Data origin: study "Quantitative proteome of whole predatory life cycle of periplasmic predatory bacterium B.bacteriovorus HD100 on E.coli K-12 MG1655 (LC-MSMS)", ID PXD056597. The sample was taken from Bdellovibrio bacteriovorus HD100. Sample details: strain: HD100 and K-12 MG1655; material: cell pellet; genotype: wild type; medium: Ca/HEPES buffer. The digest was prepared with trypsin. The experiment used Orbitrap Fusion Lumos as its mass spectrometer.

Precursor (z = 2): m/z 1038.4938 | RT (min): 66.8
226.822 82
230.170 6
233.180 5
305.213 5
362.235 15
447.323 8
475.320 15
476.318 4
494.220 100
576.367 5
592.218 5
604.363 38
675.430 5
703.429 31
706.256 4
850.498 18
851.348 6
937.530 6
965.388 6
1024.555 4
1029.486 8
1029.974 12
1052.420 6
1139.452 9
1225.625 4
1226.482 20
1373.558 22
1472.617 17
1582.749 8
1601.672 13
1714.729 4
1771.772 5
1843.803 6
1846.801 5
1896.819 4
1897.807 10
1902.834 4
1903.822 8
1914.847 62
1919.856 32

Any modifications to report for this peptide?
Yes, the peptide has a TMTpro tag on the N-terminus.

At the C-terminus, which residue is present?
R (arginine).

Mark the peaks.
494.220 [y4], 851.348 [y7 +QND], 965.388 [y8 +N], 1052.420 [y9 +S], 1139.452 [y10 +S], 1226.482 [y11 +S], 1373.558 [y12 +F], 1472.617 [y13 +V], 1601.672 [y14 +E], 1714.729 [y15 +I], 362.235 [b1 +(tmtpro)-G], 475.320 [b2 +I], 604.363 [b3 +E], 703.429 [b4 +V], 850.498 [b5 +F], 937.530 [b6 +S], 1024.555 [b7 +S], 1225.625 [b9 +SN], 1582.749 [b12 +QND], 592.218 [y5-NH3], 706.256 [y6-NH3], 447.323 [a2], 576.367 [a3], 675.430 [a4], 1029.486 [parent-H2O²⁺], 1029.974 [parent-NH3²⁺], 305.213 [tag ion]

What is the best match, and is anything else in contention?
(tmtpro)-GIEVFSSSNQNDGMMR - 0.99

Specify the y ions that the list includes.
y4, y7, y8, y9, y10, y11, y12, y13, y14 and y15.